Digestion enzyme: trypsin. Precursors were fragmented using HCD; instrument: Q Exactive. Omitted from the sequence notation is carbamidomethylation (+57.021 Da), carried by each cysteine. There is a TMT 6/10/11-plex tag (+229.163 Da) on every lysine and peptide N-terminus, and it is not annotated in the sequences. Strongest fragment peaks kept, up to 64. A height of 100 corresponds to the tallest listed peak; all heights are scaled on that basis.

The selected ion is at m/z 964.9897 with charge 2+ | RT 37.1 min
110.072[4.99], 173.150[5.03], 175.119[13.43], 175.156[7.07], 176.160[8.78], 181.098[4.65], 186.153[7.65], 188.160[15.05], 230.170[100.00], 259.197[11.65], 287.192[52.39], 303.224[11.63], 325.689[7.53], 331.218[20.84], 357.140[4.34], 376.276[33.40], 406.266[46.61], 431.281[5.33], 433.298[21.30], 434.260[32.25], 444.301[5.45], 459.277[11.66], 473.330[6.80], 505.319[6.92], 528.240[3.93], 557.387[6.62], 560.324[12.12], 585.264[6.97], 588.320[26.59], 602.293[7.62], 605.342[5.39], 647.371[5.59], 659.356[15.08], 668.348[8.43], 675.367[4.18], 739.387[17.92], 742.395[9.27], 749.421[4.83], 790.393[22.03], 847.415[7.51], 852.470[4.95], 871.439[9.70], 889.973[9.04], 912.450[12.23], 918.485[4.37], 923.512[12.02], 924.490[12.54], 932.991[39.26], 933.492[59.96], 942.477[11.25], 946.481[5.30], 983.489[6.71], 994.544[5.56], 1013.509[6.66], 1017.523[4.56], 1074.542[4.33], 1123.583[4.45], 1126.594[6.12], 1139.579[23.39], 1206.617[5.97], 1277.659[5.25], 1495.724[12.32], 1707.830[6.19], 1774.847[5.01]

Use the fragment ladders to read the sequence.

The 2+ precursor ion, m/z 964.9897, has neutral mass 1927.965 Da.

Take water plus a proton (19.018) as the start and read the y series from the C-terminus:
y1 376.276: +357.258 = K(+229.16)
y2 505.319: +129.043 = E
y3 668.348: +163.029 = M(+31.99)
y4 739.387: +71.039 = A
y5 852.470: +113.083 = L/I
y6 923.512: +71.042 = A
y7 994.544: +71.032 = A
y8 1123.583: +129.039 = E
Remaining mass between the last y ion and MH+: 805.39 = a gap, not read here

Take a proton (1.007) as the start and read the b series from the N-terminus:
b1 331.218: +330.211 = T with the terminal +229.16
b2 459.277: +128.059 = Q
b3 588.320: +129.043 = E
b4 659.356: +71.036 = A

Given the precursor mass, the b ion at 659.356 and the y ion at 1123.583 break bonds that are 147.04 apart: M(+15.99)

Spectrum assigned to TQEAM(ox)EAALAM(diox)EK (calc. 1927.964 Da). These steps cannot tell L from I.

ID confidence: 0.90
Fragment annotation: 230.170 [cleaved tag]; 303.224 [a1]; 331.218 [b1]; 376.276 [y1]; 431.281 [a2]; 459.277 [b2]; 505.319 [y2]; 560.324 [a3]; 588.320 [b3]; 659.356 [b4]; 668.348 [y3]; 739.387 [y4]; 742.395 [b5-CH4SO]; 852.470 [y5]; 871.439 [b6-CH4SO]; 923.512 [y6]; 932.991 [precursor-CH4SO++]; 933.492 [precursor-CH4SO++ isotope]; 942.477 [b7-CH4SO]; 994.544 [y7]; 1013.509 [b8-CH4SO]; 1123.583 [y8]; 1126.594 [b9-CH4SO]; 1206.617 [y9-CH4SO]; 1277.659 [y10-CH4SO]